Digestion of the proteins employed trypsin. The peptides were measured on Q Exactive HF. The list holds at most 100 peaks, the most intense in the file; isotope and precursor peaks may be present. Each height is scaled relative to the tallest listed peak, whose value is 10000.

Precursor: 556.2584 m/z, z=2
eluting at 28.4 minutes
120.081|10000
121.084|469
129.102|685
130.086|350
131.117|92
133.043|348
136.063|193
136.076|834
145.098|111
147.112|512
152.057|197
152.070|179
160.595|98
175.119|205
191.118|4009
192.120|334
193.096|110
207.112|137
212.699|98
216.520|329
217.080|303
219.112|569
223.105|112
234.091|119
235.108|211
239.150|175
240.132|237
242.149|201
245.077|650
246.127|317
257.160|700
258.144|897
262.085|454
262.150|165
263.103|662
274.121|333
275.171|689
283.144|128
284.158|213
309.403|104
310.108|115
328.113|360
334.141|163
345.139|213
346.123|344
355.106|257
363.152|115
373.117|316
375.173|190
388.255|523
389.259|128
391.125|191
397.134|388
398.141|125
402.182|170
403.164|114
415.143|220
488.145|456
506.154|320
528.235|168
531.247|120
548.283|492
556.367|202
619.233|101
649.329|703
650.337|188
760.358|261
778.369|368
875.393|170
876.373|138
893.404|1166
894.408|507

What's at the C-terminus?
That is lysine (K).

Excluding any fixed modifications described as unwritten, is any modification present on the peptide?
Yes. On the peptide: carbamidomethylation on C6.

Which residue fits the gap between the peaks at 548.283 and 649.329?
Gap of 101.046 observed, consistent with residue mass 101.048 for threonine (T).

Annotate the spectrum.
immonium F 120.081, a2 191.118, y7 893.404, y2-NH3 258.144, y5 649.329, y2-H2O 257.160, y2 275.171, y1-H2O 129.102, internal FD 263.103, internal DE 245.077, b2 219.112, y3 388.255, y1 147.112, y7 isotope 894.408, y4 548.283, immonium F isotope 121.084, internal TC(cam) 262.085, y6 778.369, internal DET-H2O 328.113, y1-NH3 130.086, immonium C(cam) 133.043, internal DET 346.123, a2 isotope 192.120, internal C(cam)L 274.121, internal DETC(cam) 506.154, internal C(cam)L-CO 246.127, internal ETC(cam)-H2O 373.117, internal DE-CO 217.080, y6-H2O 760.358, internal FD-CO 235.108, internal LQ 242.149, internal ETC(cam) 391.125, y5 isotope 650.337, internal C(cam)LQ 402.182, y7-H2O 875.393, b3 334.141, y7-NH3 876.373, y3 isotope 389.259, internal TC(cam)-CO 234.091

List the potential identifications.
AFDETC(cam)LQK - 0.99

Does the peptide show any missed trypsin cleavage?
Missed cleavages: none.

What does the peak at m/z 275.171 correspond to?
m/z 275.171 is identified as y2, representing the last 2 residues (QK), charge 1+.

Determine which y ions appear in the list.
y1, y2, y3, y4, y5, y6 and y7.